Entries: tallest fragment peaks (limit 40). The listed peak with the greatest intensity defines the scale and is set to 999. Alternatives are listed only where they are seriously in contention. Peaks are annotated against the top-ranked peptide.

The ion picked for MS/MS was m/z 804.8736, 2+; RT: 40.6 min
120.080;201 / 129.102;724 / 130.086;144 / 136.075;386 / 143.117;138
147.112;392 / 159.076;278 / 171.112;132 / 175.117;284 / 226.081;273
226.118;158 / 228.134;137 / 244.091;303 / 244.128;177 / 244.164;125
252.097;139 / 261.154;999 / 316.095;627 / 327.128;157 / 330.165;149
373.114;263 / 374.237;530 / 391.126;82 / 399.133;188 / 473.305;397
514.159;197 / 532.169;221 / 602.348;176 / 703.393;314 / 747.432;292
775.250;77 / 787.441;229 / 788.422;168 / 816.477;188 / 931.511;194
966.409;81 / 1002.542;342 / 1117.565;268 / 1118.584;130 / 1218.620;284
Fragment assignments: 129.102 y1-H2O | 130.086 y1-NH3 | 147.112 y1 | 159.076 a1 | 226.081 b2-H2O | 228.134 int(IN) | 244.091 b2 | 244.128 y2-NH3 | 261.154 y2 | 327.128 b3-CH4SO | 330.165 int(DLT) | 373.114 b3-H2O | 374.237 y3 | 391.126 b3 | 473.305 y4 | 602.348 y5 | 703.393 y6 | 775.250 b7-H2O | 816.477 y7 | 931.511 y8 | 1002.542 y9 | 1117.565 y10 | 1218.620 y11
Best hit: E[Carbamidomethyl]GM[Oxidation]TDADLTEVINK
Assignment confidence: low
Competing matches: [Carbamidomethyl]-EGM[Oxidation]TDADLTEVINK [very low]
Same sequence; the site is what is uncertain.
Observed mass: 1607.733 Da

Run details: The sample originates from Phaeodactylum tricornutum. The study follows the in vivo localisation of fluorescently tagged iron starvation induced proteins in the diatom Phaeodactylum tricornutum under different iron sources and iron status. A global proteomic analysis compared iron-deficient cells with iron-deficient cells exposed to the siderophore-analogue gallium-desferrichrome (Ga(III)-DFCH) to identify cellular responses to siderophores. Sample details: material: cells. The digestion used trypsin. The instrument used was Q Exactive Plus.